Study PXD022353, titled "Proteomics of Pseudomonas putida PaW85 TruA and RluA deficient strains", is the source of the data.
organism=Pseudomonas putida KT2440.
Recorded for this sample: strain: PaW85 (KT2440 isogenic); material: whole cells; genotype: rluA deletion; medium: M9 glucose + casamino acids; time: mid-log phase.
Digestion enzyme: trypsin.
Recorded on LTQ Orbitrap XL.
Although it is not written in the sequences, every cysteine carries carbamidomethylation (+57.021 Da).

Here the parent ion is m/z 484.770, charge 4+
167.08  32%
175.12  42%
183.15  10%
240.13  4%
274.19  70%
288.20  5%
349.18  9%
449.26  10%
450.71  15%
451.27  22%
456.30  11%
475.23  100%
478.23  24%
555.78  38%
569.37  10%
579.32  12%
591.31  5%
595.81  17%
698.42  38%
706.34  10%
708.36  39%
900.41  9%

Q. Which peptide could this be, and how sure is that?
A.
#1 TRVVLEKPIGHDLESSR (confident, 99%)

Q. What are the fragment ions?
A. y1 at 175.12, y3 at 349.18, b12^3 at 449.26, y8^2 at 450.71, b4 at 456.30, y4 at 478.23, y10^2 at 555.78, b5 at 569.37, y5 at 591.31, b6 at 698.42, y6 at 706.34, y8 at 900.41

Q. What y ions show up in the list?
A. y1, y3, y4, y5, y6, y8 and y10.

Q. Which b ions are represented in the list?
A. b4, b5, b6 and b12.

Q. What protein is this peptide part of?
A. Glucose-6-phosphate 1-dehydrogenase (zwfA, Q88P31), residues 139 to 155.